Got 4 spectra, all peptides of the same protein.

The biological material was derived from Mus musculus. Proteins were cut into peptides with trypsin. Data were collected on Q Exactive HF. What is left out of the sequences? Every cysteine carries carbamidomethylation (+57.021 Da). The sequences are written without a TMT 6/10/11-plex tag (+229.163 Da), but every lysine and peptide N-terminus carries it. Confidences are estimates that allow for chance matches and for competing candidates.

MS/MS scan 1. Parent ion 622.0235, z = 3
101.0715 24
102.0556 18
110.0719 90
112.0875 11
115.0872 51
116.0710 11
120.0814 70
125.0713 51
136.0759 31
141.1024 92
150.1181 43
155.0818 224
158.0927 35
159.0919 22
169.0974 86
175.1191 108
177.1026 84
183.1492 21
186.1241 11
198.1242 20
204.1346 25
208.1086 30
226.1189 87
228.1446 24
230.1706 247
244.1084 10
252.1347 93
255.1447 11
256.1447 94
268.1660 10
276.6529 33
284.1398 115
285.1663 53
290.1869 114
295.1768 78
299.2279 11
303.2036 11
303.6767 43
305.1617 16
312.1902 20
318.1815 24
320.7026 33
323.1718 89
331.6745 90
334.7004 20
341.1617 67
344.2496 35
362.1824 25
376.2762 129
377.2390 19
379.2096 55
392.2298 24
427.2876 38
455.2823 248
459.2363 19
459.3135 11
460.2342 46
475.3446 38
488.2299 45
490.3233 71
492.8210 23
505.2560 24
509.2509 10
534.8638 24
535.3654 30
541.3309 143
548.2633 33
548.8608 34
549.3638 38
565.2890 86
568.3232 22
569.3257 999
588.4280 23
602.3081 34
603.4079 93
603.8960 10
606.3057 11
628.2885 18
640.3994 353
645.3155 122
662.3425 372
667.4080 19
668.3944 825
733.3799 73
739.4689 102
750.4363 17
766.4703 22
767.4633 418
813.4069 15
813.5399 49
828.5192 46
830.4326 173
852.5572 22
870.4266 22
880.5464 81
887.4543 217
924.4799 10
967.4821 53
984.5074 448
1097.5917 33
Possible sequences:
- PQNVVLPGPAPWGFR, 99%
Peak labels:
569.3257,b3
668.3944,b4
984.5074,y9
767.4633,b5
662.3425,y5
640.3994,a4
455.2823,b2
230.1706,whole tag
155.0818,int(PG)
887.4543,y8
830.4326,y7
541.3309,a3
645.3155,y5-NH3
284.1398,int(PW)
175.1191,y1
739.4689,a5
256.1447,int(PW-CO)
252.1347,int(PGP)
141.1024,int(PA-CO)
331.6745,y5++
323.1718,int(PGPA)
226.1189,int(GPA)
169.0974,int(PA)
565.2890,y4
880.5464,b6
733.3799,y6
120.0814,immonium F
341.1617,int(PWG)
379.2096,y3
967.4821,y9-NH3
488.2299,int(PWGF)
427.2876,a2
158.0927,y1-NH3
1097.5917,y10
548.2633,y4-NH3
362.1824,y3-NH3
101.0715,immonium Q
159.0919,immonium W
852.5572,a6
870.4266,y8-NH3
750.4363,b5-NH3
305.1617,y2-NH3
813.4069,y7-NH3
606.3057,int(PGPAPW)
112.0875,immonium R-NH3
299.2279,a1
244.1084,int(WG)
268.1660,int(LPG)
509.2509,int(PAPWG)

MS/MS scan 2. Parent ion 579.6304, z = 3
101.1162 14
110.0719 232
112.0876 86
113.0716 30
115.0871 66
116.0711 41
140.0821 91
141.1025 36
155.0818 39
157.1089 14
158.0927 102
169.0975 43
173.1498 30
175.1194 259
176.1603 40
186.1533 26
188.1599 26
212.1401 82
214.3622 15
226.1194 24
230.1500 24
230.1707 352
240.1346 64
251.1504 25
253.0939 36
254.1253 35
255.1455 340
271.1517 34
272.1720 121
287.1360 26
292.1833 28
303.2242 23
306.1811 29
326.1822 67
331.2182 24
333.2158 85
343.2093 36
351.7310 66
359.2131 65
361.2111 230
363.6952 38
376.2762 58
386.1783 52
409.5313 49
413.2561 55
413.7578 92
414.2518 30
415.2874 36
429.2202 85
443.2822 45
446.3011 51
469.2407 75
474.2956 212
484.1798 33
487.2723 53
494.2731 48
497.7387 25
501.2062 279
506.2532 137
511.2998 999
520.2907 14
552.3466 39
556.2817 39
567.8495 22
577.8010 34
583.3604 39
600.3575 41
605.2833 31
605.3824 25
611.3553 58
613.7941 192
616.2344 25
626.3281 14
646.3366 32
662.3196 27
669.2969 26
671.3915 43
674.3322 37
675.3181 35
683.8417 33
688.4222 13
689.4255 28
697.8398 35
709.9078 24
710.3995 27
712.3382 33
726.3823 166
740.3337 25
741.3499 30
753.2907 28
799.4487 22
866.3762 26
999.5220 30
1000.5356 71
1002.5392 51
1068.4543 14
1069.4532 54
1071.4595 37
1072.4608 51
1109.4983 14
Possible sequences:
- MLHDNRDDPAAPR, 99%
Peak labels:
511.2998,y5
230.1707,whole tag
255.1455,y2-NH3
501.2062,int(DNRD)
175.1194,y1
110.0719,immonium H
361.2111,b1
474.2956,b2
613.7941,b8++
726.3823,b4
506.2532,y9++
272.1720,y2
158.0927,y1-NH3
112.0876,immonium R-NH3
333.2158,a1
326.1822,y3-NH3
240.1346,int(PAA)
611.3553,b3
386.1783,int(DNR)
446.3011,a2
494.2731,y5-NH3
169.0975,int(PA)
556.2817,b7++
583.3604,a3
363.6952,b4++
253.0939,int(HD)
141.1025,int(PA-CO)
343.2093,y3
697.8398,b10++
271.1517,int(NR)
605.2833,b8-NH3++
741.3499,y7
306.1811,b3++
662.3196,b9++
251.1504,int(LH)
497.7387,y9-NH3++
157.1089,y1-H2O
1109.4983,y10-NH3
626.3281,y6

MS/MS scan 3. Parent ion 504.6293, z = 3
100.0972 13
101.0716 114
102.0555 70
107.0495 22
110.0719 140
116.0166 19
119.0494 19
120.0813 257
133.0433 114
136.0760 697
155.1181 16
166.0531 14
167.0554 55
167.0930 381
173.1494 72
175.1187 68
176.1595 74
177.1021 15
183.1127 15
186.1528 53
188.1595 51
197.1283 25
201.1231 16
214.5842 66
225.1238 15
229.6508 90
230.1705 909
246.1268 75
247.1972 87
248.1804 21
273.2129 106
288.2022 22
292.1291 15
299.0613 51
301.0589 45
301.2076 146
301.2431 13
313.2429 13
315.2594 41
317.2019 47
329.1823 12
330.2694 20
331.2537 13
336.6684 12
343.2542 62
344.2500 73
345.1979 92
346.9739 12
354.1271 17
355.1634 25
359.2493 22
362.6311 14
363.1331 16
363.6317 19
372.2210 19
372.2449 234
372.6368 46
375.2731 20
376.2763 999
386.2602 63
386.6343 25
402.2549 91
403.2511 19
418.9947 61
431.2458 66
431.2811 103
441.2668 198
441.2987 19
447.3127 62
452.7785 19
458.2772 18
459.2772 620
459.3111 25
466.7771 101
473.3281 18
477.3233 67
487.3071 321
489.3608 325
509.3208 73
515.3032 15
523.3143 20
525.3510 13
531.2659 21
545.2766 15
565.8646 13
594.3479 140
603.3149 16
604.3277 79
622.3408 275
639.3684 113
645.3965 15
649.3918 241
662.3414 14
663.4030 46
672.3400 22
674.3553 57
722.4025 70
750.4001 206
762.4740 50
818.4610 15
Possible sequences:
- AASYQLCLK, 99%
Peak labels:
376.2763,y1
230.1705,whole tag
136.0760,immonium Y
459.2772,b3
489.3608,y2
622.3408,b4
649.3918,y3
372.2449,b2
750.4001,b5
441.2668,b3-H2O
301.2076,b1
594.3479,a4
101.0716,immonium Q
133.0433,immonium C(cam)
273.2129,a1
431.2811,a3
604.3277,b4-H2O
344.2500,a2
722.4025,a5
762.4740,y4
359.2493,y1-NH3
292.1291,int(YQ)

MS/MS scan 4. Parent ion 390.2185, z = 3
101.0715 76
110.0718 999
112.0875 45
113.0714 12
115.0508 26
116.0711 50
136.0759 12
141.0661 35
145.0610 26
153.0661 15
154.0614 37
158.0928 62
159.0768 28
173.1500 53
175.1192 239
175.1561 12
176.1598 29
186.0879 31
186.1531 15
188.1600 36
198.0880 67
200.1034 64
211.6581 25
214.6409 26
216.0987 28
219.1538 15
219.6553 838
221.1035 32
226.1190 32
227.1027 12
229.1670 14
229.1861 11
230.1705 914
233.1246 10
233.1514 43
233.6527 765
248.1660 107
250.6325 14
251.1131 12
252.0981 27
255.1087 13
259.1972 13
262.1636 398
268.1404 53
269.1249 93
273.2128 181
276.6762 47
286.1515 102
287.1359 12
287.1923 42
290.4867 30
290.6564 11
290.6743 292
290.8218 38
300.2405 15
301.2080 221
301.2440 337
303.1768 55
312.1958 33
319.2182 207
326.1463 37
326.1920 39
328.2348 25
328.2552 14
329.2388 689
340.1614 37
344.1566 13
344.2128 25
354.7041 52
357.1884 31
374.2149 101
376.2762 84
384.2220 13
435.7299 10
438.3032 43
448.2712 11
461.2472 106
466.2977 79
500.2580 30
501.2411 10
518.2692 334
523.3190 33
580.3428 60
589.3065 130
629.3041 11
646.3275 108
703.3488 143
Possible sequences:
- VHGGAGSAQR, 99%
Peak labels:
110.0718,immonium H
230.1705,whole tag
233.6527,b2++
329.2388,b1
262.1636,b3++
301.2440,a1
518.2692,y5
290.6743,b4++
175.1192,y1
703.3488,y8
589.3065,y6
646.3275,y7
461.2472,y4
286.1515,y2-NH3
374.2149,y3
269.1249,int(SAQ-H2O)
466.2977,b2
101.0715,immonium Q
198.0880,int(AGS-H2O)
200.1034,int(AQ)
158.0928,y1-NH3
580.3428,b4
303.1768,y2
354.7041,b6++
112.0875,immonium R-NH3
438.3032,a2
326.1920,b5++
141.0661,int(SA-H2O)
523.3190,b3
357.1884,y3-NH3
186.0879,int(GGA)
500.2580,y5-H2O
216.0987,int(AGS)
159.0768,int(SA)
115.0508,int(GG)
145.0610,int(GS)
250.6325,y5-H2O++
344.1566,int(GSAQ)
287.1359,int(SAQ)
629.3041,y7-NH3
501.2411,y5-NH3

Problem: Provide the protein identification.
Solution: PDZ and LIM domain protein 3 (Pdlim3, O70209).

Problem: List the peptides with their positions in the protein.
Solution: PQNVVLPGPAPWGFR (2-16), AASYQLCLK (71-79), MLHDNRDDPAAPR (188-200), VHGGAGSAQR (233-242).

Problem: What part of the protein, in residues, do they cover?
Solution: They cover 47 of 316 residues (15%).